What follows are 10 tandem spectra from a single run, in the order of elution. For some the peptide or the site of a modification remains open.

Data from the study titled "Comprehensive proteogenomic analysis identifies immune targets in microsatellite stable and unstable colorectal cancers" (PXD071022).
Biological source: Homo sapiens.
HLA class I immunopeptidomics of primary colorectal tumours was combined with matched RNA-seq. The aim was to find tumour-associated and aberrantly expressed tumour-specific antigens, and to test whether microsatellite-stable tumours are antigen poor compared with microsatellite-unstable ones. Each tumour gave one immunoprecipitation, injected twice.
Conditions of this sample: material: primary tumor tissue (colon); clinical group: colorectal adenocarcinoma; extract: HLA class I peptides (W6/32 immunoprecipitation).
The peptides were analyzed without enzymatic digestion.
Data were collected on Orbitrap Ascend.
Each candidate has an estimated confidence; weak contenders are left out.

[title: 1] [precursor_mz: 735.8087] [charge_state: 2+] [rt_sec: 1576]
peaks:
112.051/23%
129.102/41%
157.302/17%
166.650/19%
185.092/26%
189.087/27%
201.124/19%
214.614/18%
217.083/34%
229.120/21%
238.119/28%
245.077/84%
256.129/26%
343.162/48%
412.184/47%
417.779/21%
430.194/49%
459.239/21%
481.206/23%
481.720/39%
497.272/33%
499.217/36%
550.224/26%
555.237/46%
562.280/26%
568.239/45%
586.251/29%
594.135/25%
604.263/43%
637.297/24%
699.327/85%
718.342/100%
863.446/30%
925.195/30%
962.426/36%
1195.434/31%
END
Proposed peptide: unknown
Precursor neutral mass: 1469.603 Da

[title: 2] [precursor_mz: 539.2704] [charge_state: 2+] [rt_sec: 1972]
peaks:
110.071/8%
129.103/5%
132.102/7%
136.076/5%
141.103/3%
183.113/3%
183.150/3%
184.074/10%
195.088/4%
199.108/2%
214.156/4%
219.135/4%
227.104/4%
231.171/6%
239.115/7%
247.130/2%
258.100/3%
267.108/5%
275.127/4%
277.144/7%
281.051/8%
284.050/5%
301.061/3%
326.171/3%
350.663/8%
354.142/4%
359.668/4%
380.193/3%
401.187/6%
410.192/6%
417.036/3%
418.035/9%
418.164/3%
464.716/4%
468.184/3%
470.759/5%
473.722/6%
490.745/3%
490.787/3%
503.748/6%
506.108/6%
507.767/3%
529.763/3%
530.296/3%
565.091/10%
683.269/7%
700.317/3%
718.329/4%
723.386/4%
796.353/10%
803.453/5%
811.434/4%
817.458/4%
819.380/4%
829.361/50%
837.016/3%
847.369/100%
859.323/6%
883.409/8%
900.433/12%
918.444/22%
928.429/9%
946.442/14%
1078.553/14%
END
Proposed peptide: EHIHSNEVI, 0.85 / another sequence or form, 0.15
Molecular formula: C46H72N14O16
Intensity explained: 54%
Protein: Translation initiation factor eIF2B subunit beta (EIF2B2, P49770)
Protein's organism: Homo sapiens
Precursor neutral mass: 1076.526 Da
Annotated peaks: imm H 110.071, y1 132.102, y2 231.171, a2 239.115, b2 267.108, b6-H2O++ 350.663, b6++ 359.668, b3 380.193, b8-H2O++ 464.716, internal HSNE 468.184, b8++ 473.722, b6-H2O 700.317, b6 718.329, y7 811.434, a7 819.380, b7-H2O 829.361, b7 847.369, a8 918.444, b8-H2O 928.429, b8 946.442

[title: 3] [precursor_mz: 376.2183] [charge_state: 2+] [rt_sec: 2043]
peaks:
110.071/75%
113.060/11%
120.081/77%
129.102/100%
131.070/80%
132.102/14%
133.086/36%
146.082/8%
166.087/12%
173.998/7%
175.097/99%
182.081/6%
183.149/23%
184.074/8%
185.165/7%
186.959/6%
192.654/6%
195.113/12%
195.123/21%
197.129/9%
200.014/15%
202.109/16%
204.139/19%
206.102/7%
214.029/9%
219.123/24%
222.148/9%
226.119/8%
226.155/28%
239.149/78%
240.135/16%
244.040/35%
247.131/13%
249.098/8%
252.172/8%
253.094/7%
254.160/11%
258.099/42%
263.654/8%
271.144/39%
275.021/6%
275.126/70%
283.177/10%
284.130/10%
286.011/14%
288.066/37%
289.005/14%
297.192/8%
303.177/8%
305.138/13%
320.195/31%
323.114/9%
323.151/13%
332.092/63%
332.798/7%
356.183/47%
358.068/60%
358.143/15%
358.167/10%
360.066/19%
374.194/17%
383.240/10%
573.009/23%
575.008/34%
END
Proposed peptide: not identified
Precursor neutral mass: 750.422 Da

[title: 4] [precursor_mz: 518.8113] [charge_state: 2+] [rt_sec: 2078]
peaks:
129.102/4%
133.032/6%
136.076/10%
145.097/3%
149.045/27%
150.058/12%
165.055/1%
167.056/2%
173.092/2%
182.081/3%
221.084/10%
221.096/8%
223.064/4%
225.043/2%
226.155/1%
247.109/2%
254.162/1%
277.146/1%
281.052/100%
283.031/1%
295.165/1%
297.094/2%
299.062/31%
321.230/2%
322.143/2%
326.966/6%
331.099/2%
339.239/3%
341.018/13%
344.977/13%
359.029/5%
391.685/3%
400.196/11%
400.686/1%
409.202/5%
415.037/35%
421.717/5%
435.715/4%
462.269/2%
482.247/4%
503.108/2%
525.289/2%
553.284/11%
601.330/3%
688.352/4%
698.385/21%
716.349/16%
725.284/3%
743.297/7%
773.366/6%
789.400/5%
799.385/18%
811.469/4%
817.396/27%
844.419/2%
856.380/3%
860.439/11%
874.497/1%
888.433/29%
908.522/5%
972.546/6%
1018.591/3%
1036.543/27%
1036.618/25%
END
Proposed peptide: KPLPPSERL, 0.75 / another sequence or form, 0.25
Precursor neutral mass: 1035.608 Da
Annotated peaks: b2 226.155, b3-H2O 321.230, b3 339.239, y5 601.330, y6 698.385, y7 811.469, y8 908.522, precursor 1036.618
Likely interfering peptide: RPNNAYTAM (2+, m/z 519.25): y1 150.058, y2 221.096, b2 254.162, y3 322.143, b4 482.247, b5 553.284, b6 716.349, b7 817.396, b8 888.433

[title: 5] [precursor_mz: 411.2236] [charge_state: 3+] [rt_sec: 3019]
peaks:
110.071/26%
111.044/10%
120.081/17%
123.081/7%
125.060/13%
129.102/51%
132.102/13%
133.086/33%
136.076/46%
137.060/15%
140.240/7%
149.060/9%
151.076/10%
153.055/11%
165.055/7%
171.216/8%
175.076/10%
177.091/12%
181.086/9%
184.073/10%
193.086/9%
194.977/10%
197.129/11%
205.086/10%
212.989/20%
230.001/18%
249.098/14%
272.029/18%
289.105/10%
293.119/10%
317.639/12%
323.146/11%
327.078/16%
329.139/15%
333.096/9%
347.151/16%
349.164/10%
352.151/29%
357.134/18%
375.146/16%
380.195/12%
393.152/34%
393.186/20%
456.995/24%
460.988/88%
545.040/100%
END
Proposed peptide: unassigned
Precursor neutral mass: 1230.649 Da

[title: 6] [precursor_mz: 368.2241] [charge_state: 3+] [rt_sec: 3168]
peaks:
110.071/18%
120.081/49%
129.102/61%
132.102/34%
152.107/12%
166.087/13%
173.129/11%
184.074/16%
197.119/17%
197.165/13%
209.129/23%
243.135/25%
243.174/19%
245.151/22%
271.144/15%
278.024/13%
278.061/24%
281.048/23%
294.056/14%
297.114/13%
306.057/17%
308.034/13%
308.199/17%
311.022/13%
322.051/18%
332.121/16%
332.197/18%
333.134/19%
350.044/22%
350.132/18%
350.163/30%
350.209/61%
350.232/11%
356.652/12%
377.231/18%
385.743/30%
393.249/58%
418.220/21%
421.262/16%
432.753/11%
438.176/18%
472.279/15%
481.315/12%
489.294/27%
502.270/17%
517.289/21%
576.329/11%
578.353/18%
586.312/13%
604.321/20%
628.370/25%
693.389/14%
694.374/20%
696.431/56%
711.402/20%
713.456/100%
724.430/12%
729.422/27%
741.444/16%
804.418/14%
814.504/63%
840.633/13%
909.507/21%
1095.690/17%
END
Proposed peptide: none found
Precursor neutral mass: 1101.650 Da

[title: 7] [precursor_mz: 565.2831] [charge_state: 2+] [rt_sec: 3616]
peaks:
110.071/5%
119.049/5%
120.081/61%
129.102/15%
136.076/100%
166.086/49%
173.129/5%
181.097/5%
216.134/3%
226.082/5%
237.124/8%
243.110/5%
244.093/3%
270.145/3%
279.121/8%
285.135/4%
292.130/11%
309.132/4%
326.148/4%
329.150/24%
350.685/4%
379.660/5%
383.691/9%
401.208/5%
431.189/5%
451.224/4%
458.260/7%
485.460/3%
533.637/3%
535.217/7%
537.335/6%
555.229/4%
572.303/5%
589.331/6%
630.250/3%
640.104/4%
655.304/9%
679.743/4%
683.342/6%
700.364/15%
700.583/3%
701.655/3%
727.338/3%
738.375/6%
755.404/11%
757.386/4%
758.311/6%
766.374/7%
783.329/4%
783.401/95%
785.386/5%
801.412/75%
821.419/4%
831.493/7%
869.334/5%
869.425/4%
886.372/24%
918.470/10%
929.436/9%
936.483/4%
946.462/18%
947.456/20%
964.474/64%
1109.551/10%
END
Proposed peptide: KSLENQTYF, 0.90
Molecular formula: C51H76N12O17
Intensity explained: 68%
Protein: A-kinase anchor protein 9 (AKAP9, Q99996)
Protein's organism: Homo sapiens
Precursor neutral mass: 1128.552 Da
Annotated peaks: imm F 120.081, imm Y 136.076, y1 166.086, b2 216.134, internal EN-H2O 226.082, internal NQ 243.110, internal EN 244.093, y2 329.150, b6++ 350.685, b7++ 401.208, b4 458.260, b5 572.303, b6-NH3 683.342, b6 700.364, y6-H2O 783.329, b7-H2O 783.401, b7 801.412, a8 936.483, b8-H2O 946.462, b8-NH3 947.456, b8 964.474

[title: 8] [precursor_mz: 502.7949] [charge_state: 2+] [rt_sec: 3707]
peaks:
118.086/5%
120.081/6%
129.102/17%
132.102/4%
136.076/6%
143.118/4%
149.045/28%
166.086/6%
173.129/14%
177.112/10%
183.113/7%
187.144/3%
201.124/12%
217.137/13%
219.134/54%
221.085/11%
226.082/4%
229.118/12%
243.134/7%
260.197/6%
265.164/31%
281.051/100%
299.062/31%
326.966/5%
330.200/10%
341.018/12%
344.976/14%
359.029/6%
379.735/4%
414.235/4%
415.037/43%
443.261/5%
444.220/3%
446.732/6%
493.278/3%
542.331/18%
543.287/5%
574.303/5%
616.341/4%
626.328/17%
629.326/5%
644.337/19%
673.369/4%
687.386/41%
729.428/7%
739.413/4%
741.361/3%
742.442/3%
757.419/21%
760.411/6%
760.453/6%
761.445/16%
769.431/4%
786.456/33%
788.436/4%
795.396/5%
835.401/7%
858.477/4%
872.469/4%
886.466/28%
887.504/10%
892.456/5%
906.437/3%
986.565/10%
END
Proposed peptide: MLKSNIVTV, 0.90
Molecular formula: C44H81N11O13S
Intensity explained: 24%
Protein: Utrophin (UTRN, P46939)
Protein's organism: Homo sapiens
Precursor neutral mass: 1003.575 Da
Annotated peaks: y1 118.086, y2-H2O 201.124, a2 217.137, y2 219.134, internal SNIV 414.235, internal LKSN 443.261, b5 574.303, b6 687.386, y7-H2O 742.442, y7 760.453, b7-NH3 769.431, b7 786.456, b8 887.504

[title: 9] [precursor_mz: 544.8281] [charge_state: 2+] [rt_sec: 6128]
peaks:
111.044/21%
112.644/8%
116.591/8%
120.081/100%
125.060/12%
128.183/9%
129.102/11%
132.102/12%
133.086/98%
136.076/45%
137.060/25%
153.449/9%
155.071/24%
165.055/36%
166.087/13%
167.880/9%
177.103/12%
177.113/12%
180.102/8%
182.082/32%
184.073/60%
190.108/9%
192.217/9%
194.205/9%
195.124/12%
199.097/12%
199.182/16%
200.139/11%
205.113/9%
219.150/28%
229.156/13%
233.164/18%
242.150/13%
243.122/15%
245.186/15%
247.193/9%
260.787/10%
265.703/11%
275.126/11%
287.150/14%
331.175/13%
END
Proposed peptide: unidentified
Precursor neutral mass: 1087.642 Da

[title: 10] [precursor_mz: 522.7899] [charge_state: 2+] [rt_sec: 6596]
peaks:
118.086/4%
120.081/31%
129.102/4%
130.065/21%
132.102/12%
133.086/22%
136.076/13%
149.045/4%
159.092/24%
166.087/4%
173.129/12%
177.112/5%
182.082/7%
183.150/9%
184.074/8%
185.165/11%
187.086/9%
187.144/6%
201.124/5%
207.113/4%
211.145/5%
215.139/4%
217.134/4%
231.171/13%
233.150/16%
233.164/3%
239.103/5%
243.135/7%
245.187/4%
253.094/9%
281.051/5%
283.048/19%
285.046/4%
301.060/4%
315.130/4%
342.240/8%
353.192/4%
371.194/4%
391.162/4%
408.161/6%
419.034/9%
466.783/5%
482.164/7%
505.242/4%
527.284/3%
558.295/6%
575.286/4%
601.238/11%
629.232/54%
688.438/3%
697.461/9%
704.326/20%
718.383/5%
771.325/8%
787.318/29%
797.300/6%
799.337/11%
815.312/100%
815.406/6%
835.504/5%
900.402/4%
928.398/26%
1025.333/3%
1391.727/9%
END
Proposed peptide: no peptide assigned
Precursor neutral mass: 1043.565 Da